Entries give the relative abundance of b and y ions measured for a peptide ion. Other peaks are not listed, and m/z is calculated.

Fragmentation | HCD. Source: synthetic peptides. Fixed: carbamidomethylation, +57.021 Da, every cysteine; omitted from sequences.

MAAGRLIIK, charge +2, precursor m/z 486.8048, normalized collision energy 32
[147.113, 80] [y1] / [203.085, 45] [b2] / [260.197, 35] [y2] / [274.122, 6] [b3] / [300.668, 7] [b6++] / [350.247, 1] [y6++] / [357.210, 11] [b7++] / [373.281, 2] [y3] /
[385.766, 15] [y7++] / [413.752, 2] [b8++] / [421.285, 33] [y8++] / [600.329, 25] [b6] / [699.488, 21] [y6] / [713.413, 95] [b7] / [770.525, 100] [y7] / [826.497, 64] [b8] /
[841.562, 83] [y8]

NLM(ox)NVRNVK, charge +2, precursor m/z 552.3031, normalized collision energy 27
[147.113, 100] [y1] / [228.134, 44] [b2] / [360.224, 11] [y3] / [375.170, 33] [b3] / [429.716, 37] [b7++] / [438.740, 53] [y7++] / [479.250, 33] [b8++] / [495.282, 32] [y8++] /
[516.325, 36] [y4] / [588.281, 9] [b5] / [615.394, 14] [y5] / [729.437, 49] [y6] / [744.382, 16] [b6] / [858.425, 25] [b7] / [876.472, 78] [y7] / [957.493, 60] [b8]

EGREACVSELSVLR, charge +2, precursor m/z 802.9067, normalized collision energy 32
[175.119, 48] [y1] / [343.172, 12] [b3] / [387.271, 5] [y3] / [472.215, 5] [b4] / [474.303, 5] [y4] / [587.388, 28] [y5] / [609.775, 6] [b11++] / [703.283, 8] [b6] /
[709.875, 5] [y12++] / [716.430, 6] [y6] / [738.385, 100] [y13++] / [902.531, 17] [y8] / [1018.426, 23] [b9] / [1062.561, 23] [y9] / [1131.510, 9] [b10] / [1133.598, 23] [y10] /
[1218.542, 9] [b11] / [1262.641, 21] [y11] / [1317.610, 15] [b12] / [1430.694, 15] [b13]

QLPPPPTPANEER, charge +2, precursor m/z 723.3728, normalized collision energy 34
[175.119, 9] [y1] / [242.150, 6] [b2] / [304.162, 10] [y2] / [339.203, 7] [b3] / [358.172, 9] [y6++] / [408.696, 3] [y7++] / [433.204, 1] [y3] / [457.222, 8] [y8++] /
[505.749, 100] [y9++] / [547.247, 1] [y4] / [554.275, 51] [y10++] / [602.801, 46] [y11++] / [618.284, 1] [y5] / [715.337, 23] [y6] / [816.385, 7] [y7] / [913.437, 38] [y8] /
[1010.490, 63] [y9] / [1107.543, 28] [y10] / [1204.596, 24] [y11]

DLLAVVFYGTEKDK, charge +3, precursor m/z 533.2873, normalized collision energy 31
[147.113, 18] [y1] / [229.118, 96] [b2] / [262.140, 8] [y2] / [342.202, 22] [b3] / [390.235, 8] [y3] / [413.239, 8] [b4] / [420.709, 3] [y7++] / [494.243, 34] [y8++] /
[519.277, 6] [y4] / [543.777, 44] [y9++] / [593.311, 38] [y10++] / [611.376, 2] [b6] / [620.325, 9] [y5] / [628.830, 60] [y11++] / [677.346, 59] [y6] / [685.372, 65] [y12++] /
[840.410, 79] [y7] / [987.478, 100] [y8] / [1086.547, 49] [y9] / [1185.615, 9] [y10]

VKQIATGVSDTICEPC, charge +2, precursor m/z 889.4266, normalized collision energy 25
[179.048, 6] [y1] / [228.171, 1] [b2] / [276.101, 100] [y2] / [356.229, 1] [b3] / [399.248, 1] [b8++] / [405.144, 5] [y3] / [469.313, 3] [b4] / [540.350, 4] [b5] /
[550.801, 1] [b11++] / [565.174, 7] [y4] / [607.343, 1] [b12++] / [641.398, 3] [b6] / [678.259, 1] [y5] / [687.358, 1] [b13++] / [698.420, 1] [b7] / [751.880, 2] [b14++] /
[779.306, 1] [y6] / [797.488, 7] [b8] / [800.406, 2] [b15++] / [884.520, 1] [b9] / [894.333, 1] [y7] / [981.365, 2] [y8] / [999.547, 2] [b10] / [1080.434, 1] [y9] /
[1100.595, 2] [b11] / [1137.455, 1] [y10] / [1213.679, 7] [b12] / [1238.503, 2] [y11] / [1309.540, 1] [y12] / [1373.709, 4] [b13] / [1502.752, 25] [b14] / [1550.682, 1] [y14]

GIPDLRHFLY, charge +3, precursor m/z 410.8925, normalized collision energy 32
[171.113, 50] [b2] / [182.081, 83] [y1] / [295.165, 41] [y2] / [424.742, 31] [y6++] / [530.782, 85] [y8++] / [735.394, 25] [y5] / [848.478, 61] [y6] / [963.505, 100] [y7]

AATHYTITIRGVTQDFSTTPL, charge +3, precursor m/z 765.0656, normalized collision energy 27
[132.102, 4] [y1] / [229.155, 100] [y2] / [330.202, 7] [y3] / [381.188, 6] [b4] / [544.251, 6] [b5] / [642.857, 4] [b12++] / [645.299, 3] [b6] / [693.380, 4] [b13++] /
[757.410, 5] [b14++] / [758.383, 2] [b7] / [814.923, 25] [b15++] / [859.431, 2] [b8] / [888.457, 12] [b16++] / [931.973, 10] [b17++] / [972.515, 3] [b9] / [982.497, 5] [b18++] /
[1033.021, 11] [b19++] / [1284.706, 2] [b12]

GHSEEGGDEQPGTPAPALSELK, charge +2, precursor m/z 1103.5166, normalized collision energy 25
[195.088, 21] [b2] / [260.197, 10] [y2] / [476.271, 14] [y4] / [540.205, 23] [b5] / [597.226, 8] [b6] / [757.445, 39] [y7] / [769.275, 30] [b8] / [898.317, 17] [b9] /
[925.535, 74] [y9] / [1026.376, 88] [b10] / [1180.657, 100] [y12] / [1281.498, 43] [b13] / [1437.758, 9] [y14] / [1449.588, 26] [b15]

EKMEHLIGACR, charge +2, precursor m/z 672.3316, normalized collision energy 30
[175.119, 28] [y1] / [258.145, 10] [b2] / [335.150, 6] [y2] / [389.185, 33] [b3] / [413.721, 10] [y7++] / [463.208, 83] [y4] / [518.228, 9] [b4] / [543.763, 36] [y9++] /
[576.292, 95] [y5] / [607.810, 39] [y10++] / [655.287, 28] [b5] / [689.376, 89] [y6] / [768.371, 20] [b6] / [826.435, 100] [y7] / [881.455, 8] [b7] / [955.478, 54] [y8] /
[1086.518, 59] [y9]

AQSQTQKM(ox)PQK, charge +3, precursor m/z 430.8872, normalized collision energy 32
[147.113, 51] [y1] / [200.103, 65] [b2] / [275.171, 15] [y2] / [287.135, 7] [b3] / [372.224, 100] [y3] / [388.210, 8] [y6++] / [438.734, 26] [y7++] / [502.763, 8] [y8++] /
[519.260, 37] [y4] / [546.279, 86] [y9++] / [572.774, 9] [b10++] / [610.309, 7] [y10++] / [647.354, 30] [y5] / [775.413, 19] [y6] / [876.461, 49] [y7]

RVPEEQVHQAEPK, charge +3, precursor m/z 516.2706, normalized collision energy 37
[147.113, 26] [y1] / [177.118, 2] [b3++] / [241.640, 1] [b4++] / [244.166, 100] [y2] / [256.177, 19] [b2] / [306.161, 6] [b5++] / [355.185, 18] [y6++] / [370.190, 6] [b6++] /
[373.208, 1] [y3] / [419.725, 2] [b7++] / [444.245, 9] [y4] / [482.272, 34] [b4] / [488.254, 42] [b8++] / [552.283, 74] [b9++] / [572.304, 11] [y5] / [587.802, 44] [b10++] /
[611.315, 37] [b5] / [646.318, 1] [y11++] / [652.323, 30] [b11++] / [709.363, 24] [y6] / [739.373, 47] [b6] / [808.431, 4] [y7] / [838.442, 55] [b7] / [936.490, 1] [y8] /
[975.501, 23] [b8] / [1174.596, 1] [b10]